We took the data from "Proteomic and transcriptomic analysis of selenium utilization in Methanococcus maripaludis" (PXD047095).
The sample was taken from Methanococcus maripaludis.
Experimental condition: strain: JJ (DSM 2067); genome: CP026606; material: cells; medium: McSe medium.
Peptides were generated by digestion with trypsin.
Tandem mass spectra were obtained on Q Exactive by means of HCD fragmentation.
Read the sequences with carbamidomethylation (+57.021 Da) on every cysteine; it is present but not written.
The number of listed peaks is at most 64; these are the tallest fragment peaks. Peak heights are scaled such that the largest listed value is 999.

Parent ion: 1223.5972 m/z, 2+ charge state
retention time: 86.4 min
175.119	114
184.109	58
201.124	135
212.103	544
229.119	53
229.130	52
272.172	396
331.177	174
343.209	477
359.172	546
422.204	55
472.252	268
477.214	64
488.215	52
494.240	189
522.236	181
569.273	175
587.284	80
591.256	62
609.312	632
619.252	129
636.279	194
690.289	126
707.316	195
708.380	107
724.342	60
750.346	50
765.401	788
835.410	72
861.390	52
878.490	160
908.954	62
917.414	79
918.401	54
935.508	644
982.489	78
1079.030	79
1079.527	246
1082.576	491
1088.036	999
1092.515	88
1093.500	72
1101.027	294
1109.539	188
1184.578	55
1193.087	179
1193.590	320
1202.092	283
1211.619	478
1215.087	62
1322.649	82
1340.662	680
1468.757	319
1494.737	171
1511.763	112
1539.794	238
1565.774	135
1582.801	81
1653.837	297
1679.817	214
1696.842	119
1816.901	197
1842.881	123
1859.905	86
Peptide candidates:
* EVPNFYNAK(carb)EEFGIGVHEAPR - 0.90
Chemical formula: C110H160N30O34 | Intensity explained: 68%
Assigned peaks: 175.119 -> y1; 272.172 -> y2; 343.209 -> y3; 472.252 -> y4; 609.312 -> y5; 708.380 -> y6; 765.401 -> y7; 878.490 -> y8; 935.508 -> y9; 1082.576 -> y10; 1211.619 -> y11; 1340.662 -> y12; 1511.763 -> y13; 1582.801 -> y14; 1696.842 -> y15; 1859.905 -> y16; 1109.539 -> y19++; 229.119 -> b2; 587.284 -> b5; 750.346 -> b6; 1322.649 -> y12-H2O; 1494.737 -> y13-NH3; 1565.774 -> y14-NH3; 1679.817 -> y15-NH3; 1842.881 -> y16-NH3; 1101.027 -> y19-NH3++; 422.204 -> b4-H2O; 569.273 -> b5-H2O; 917.414 -> b8-H2O; 918.401 -> b8-NH3; 861.390 -> b15-NH3++; 201.124 -> a2; 1215.087 -> precursor-NH3++; 184.109 -> internal-PN-CO; 212.103 -> internal-PN; 359.172 -> internal-PNF; 522.236 -> internal-PNFY; 636.279 -> internal-PNFYN; 707.316 -> internal-PNFYNA